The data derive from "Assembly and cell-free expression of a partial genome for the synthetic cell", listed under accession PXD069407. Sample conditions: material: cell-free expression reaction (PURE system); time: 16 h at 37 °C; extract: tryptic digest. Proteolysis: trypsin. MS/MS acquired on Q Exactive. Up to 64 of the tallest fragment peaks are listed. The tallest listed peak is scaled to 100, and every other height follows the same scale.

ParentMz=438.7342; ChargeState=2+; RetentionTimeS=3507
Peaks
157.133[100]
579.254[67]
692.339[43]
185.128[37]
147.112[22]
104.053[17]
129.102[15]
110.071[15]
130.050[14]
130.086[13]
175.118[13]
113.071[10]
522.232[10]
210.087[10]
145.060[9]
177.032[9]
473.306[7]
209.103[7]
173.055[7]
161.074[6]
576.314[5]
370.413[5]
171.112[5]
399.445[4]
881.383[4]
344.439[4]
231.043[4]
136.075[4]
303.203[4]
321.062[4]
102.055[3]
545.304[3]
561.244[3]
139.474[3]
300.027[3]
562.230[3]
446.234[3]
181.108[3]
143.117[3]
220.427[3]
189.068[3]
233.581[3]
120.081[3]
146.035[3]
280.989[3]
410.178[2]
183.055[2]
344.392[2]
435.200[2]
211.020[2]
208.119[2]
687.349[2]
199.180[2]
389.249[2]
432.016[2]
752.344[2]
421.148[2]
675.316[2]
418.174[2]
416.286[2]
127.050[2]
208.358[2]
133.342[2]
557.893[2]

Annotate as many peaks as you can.
y1 +R 175.12 | y3 +ME 435.20 | y4 +S 522.23 | y5 +G 579.25 | y6 +L 692.34 | b2 +AI 185.13 | y3-NH3 418.17 | y5-H2O 561.24 | y5-NH3 562.23 | y6-NH3 675.32 | a2 157.13 | internal GS-H2O 127.05 | internal LG-CO 143.12 | internal GS 145.06 | internal LG 171.11 | Imm-E 102.06 | Imm-M 104.05

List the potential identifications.
AILGSMER, probability 99%

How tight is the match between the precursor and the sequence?
Calculated m/z 438.7340 implies an error of +0.4 ppm.

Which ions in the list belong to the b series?
b2.

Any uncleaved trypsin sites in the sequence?
No missed cleavages.

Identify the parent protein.
Threonine--tRNA ligase (thrS, Q8XE27, Escherichia coli), residues 513 to 520.